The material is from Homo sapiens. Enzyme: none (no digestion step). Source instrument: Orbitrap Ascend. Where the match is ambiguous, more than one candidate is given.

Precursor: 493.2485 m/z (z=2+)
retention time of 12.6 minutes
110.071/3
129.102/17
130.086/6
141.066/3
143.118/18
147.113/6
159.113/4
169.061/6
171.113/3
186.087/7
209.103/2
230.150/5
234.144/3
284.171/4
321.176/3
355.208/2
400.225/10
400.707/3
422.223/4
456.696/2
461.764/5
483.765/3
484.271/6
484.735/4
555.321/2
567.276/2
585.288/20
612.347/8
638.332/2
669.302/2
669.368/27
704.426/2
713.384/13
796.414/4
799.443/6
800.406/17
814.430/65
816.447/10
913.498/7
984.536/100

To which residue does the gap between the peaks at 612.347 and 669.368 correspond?
A difference of 57.021 is observed; it matches glycine (G), residue mass 57.021.

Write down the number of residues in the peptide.
Residue count: 10.

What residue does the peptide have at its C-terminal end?
Lysine (K)

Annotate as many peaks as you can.
ion	m/z
imm H	110.071
y1-H2O+	129.102
y1-NH3+	130.086
y1+	147.113
b2-NH3+	169.061
b2+	186.087
y2+	284.171
y3+	355.208
y8++	400.707
precursor-NH3++	484.735
y5+	555.321
y6+	612.347
y7+	669.368
y8+	800.406

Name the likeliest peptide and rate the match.
#1 ANMGGTVAHK: very high
Probably mixed in: AVTKYTSSK/2 at m/z 492.77, with b2+ 171.113, y2+ 234.144, y3+ 321.176, y4+ 422.223, y5+ 585.288, y6+ 713.384, y7+ 814.430, y8+ 913.498